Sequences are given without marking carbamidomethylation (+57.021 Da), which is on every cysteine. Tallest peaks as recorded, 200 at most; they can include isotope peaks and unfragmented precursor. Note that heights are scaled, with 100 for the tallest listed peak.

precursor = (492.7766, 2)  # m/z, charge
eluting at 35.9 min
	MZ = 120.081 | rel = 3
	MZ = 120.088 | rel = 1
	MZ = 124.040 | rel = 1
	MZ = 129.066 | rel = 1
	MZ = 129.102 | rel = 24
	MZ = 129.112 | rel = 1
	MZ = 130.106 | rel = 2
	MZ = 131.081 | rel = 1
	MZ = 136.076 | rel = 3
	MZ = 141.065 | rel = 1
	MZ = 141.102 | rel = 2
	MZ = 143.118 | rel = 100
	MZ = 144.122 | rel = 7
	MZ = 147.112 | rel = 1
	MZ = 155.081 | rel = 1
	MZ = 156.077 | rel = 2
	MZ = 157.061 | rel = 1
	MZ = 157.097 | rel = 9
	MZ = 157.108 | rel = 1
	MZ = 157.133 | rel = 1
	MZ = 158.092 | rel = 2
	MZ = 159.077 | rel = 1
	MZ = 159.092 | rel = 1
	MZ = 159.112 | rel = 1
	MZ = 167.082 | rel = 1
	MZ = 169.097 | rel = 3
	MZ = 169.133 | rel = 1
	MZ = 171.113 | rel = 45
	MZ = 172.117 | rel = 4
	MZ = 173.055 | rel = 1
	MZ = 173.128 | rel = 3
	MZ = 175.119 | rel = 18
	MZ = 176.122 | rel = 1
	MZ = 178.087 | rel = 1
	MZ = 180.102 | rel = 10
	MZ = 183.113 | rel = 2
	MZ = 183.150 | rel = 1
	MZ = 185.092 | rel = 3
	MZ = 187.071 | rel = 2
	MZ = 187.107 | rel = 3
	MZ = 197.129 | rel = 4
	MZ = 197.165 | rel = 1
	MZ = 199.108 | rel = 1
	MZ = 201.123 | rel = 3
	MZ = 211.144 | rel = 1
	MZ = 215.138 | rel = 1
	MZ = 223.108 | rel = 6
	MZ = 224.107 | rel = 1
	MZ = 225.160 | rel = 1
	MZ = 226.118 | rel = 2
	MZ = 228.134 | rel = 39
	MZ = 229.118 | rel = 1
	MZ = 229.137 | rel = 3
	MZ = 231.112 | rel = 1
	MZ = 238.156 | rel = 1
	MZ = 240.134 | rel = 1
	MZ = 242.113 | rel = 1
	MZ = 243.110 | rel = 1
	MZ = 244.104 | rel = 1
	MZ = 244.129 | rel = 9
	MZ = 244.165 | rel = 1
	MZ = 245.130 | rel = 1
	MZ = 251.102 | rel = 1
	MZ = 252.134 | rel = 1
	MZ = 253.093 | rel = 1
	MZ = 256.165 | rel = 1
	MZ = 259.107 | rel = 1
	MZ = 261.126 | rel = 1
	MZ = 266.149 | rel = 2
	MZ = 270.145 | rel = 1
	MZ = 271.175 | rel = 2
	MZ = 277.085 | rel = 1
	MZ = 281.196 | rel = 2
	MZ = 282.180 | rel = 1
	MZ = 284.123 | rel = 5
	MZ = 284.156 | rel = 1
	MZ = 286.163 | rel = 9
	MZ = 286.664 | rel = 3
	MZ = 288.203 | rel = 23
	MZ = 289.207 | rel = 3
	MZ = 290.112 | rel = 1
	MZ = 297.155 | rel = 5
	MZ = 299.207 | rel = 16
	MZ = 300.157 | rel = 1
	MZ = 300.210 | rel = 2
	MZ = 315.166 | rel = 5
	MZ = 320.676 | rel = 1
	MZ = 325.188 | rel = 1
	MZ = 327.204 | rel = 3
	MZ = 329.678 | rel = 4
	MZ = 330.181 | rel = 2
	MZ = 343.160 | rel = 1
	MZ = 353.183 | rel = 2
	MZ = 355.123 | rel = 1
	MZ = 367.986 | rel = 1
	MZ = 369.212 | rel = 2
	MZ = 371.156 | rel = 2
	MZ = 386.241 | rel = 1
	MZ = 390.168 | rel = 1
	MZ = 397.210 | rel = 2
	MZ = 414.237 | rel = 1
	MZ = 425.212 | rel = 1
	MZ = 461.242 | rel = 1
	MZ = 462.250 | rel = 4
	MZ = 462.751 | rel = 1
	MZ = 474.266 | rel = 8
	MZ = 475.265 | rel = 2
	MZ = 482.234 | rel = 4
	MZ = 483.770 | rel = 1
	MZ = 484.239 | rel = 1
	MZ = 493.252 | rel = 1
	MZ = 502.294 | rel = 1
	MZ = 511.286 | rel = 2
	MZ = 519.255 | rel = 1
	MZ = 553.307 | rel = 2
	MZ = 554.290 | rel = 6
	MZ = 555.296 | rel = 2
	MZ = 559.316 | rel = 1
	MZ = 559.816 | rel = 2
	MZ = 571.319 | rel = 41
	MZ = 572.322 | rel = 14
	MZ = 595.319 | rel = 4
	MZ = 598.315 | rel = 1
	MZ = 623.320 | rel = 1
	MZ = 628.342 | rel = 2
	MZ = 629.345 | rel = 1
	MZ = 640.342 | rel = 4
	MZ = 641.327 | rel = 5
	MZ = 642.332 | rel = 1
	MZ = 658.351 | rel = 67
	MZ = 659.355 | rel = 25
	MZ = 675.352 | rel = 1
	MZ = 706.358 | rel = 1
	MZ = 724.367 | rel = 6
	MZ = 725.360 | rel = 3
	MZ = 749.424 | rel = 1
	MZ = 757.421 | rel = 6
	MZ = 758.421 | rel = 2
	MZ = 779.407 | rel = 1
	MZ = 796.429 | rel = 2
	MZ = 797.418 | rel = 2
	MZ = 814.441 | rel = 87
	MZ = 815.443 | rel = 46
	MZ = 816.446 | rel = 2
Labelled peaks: 175.119 (y1), 288.203 (y2), 474.266 (y4), 571.319 (y5), 286.163 (y5^2), 658.351 (y6), 329.678 (y6^2), 757.421 (y7), 814.441 (y8), 171.113 (b2), 228.134 (b3), 327.204 (b4), 414.237 (b5), 511.286 (b6), 157.108 (y1-H2O), 158.092 (y1-NH3), 271.175 (y2-NH3), 553.307 (y5-H2O), 554.290 (y5-NH3), 640.342 (y6-H2O), 641.327 (y6-NH3), 320.676 (y6-H2O^2), 796.429 (y8-H2O), 797.418 (y8-NH3), 143.118 (a2), 299.207 (a4), 386.241 (a5), 483.770 (p-H2O^2), 129.102 (internal-VG-CO), 155.081 (internal-PG), 157.097 (internal-VG), 159.077 (internal-GE-CO), 159.112 (internal-VS-CO), 167.082 (internal-SP-H2O), 169.097 (internal-VS-H2O), 185.092 (internal-SP), 187.071 (internal-GE), 187.107 (internal-VS), 224.107 (internal-SPG-H2O), 226.118 (internal-GVS-H2O), 242.113 (internal-SPG), 244.129 (internal-GVS), 256.165 (internal-VGV), 266.149 (internal-VSP-H2O), 284.123 (internal-PGE), 284.156 (internal-VSP), 300.157 (internal-GEL), 371.156 (internal-SPGE), 397.210 (internal-PGEL), 129.112 (imm(R)), 130.106 (internal-VG-CO M+1), 144.122 (a2 M+1), 172.117 (b2 M+1), 176.122 (y1 M+1), 229.137 (b3 M+1), 245.130 (internal-GVS M+1), 286.664 (y5^2 M+1), 289.207 (y2 M+1), 300.210 (a4 M+1), 330.181 (y6^2 M+1), 475.265 (y4 M+1), 555.296 (y5-NH3 M+1), 572.322 (y5 M+1), 642.332 (y6-NH3 M+1), 659.355 (y6 M+1), 758.421 (y7 M+1), 815.443 (y8 M+1), 816.446 (y8 M+2)
Leading candidate: AVGVSPGELR
Confidence: 99%
PTMs: none
Precursor error: -1.4 ppm
Explained intensity: 86%
Bonds covered: 7 of 9
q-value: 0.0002
Protein match: Large ribosomal subunit protein uL29 (rpmC, P9WHA7)
Protein positions: 2-11
Species: Mycobacterium tuberculosis
Order taken from the database: A1-V2, G7-E8

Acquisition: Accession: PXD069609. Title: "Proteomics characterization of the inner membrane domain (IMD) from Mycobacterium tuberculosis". Sample from Mycobacterium tuberculosis TBR27. Membrane domains of Mycobacterium tuberculosis were separated by sucrose density gradient into the inner membrane domain (IMD) and the conventional plasma membrane-cell wall fraction (PM-CW). Proteomes were compared in biological triplicates. A separate IP experiment used PyrD-HA to purify IMD vesicles, with wild-type as negative control. Sample conditions: material: inner membrane domain fraction; medium: Middlebrook 7H9 with OADC. Protease: trypsin. The measurements were made on Q Exactive.